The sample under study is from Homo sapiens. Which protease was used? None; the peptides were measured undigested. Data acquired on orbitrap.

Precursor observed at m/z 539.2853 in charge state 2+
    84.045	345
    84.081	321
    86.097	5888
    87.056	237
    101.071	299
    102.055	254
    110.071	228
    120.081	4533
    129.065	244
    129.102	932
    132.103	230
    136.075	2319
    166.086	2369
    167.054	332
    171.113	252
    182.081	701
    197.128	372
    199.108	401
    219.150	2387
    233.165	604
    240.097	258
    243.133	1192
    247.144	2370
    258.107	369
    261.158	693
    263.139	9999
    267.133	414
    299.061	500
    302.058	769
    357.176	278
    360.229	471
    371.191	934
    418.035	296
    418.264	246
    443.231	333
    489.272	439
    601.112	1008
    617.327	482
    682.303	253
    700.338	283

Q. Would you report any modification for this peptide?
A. The answer is no.

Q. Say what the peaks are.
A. 166.086 is y1; 263.139 is y2; 247.144 is b2; 360.229 is b3; 489.272 is b4; 617.327 is b5; 443.231 is y4-H2O; 700.338 is y6-H2O; 219.150 is a2; 171.113 is int(PT-CO); 199.108 is int(PT); 233.165 is int(FI-CO); 240.097 is int(EQ-H2O); 243.133 is int(IE); 258.107 is int(EQ); 261.158 is int(FI); 371.191 is int(IEQ); 84.045 is imm(E-H2O); 86.097 is imm(L/I); 101.071 is imm(Q); 102.055 is imm(E); 120.081 is imm(F)

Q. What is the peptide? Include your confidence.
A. VFIEQPTPF (confidence 0.99)

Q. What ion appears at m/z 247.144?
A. The peak at m/z 247.144 comes from b2, that is, the first 2 residues (VF), charge 1+.